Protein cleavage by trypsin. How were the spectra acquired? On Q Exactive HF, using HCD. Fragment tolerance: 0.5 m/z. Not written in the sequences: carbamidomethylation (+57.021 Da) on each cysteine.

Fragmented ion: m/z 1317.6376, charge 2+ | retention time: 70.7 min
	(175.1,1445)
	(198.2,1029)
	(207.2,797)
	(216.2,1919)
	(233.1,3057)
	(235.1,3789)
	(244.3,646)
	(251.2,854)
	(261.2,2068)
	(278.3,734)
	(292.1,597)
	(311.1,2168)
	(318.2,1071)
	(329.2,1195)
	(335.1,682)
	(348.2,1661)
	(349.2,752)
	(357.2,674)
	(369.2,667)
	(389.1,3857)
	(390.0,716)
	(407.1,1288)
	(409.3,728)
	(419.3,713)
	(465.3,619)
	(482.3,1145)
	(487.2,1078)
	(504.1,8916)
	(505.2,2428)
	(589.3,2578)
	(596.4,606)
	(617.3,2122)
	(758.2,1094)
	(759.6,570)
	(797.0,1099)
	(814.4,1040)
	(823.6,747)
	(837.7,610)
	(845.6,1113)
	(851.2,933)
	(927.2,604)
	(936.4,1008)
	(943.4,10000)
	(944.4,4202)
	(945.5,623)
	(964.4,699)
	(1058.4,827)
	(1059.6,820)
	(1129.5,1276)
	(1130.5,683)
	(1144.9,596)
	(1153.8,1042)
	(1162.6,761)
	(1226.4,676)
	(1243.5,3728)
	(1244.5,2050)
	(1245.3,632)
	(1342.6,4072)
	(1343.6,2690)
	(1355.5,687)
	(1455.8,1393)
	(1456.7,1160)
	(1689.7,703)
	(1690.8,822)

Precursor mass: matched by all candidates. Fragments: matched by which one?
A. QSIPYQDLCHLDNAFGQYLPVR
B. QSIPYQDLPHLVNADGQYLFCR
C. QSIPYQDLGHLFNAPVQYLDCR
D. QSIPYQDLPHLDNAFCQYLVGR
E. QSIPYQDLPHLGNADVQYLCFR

Choose B, QSIPYQDLPHLVNADGQYLFCR. Compare the matched b and y ions: 9 for A, 18 for B, 9 for C, 11 for D and 13 for E.

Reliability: almost certain, 99%
Peak annotations: 175.1 = y1; 198.2 = b2-H2O; 216.2 = b2; 311.1 = b3-H2O; 318.2 = y2-NH3; 329.2 = b3; 335.1 = y2; 409.3 = b4-NH3; 465.3 = y3-NH3; 482.3 = y3; 589.3 = b5; 797.0 = y13 2+; 814.4 = b7-H2O; 845.6 = y14 2+; 943.4 = y7; 944.4 = y7 isotope; 945.5 = b8; 1058.4 = y8; 1129.5 = y9; 1130.5 = y9 isotope; 1153.8 = y19 2+; 1162.6 = b10-NH3; 1243.5 = y10; 1244.5 = y10 isotope; 1342.6 = y11; 1343.6 = y11 isotope; 1455.8 = y12; 1456.7 = y12 isotope; 1689.7 = y14; 1690.8 = y14 isotope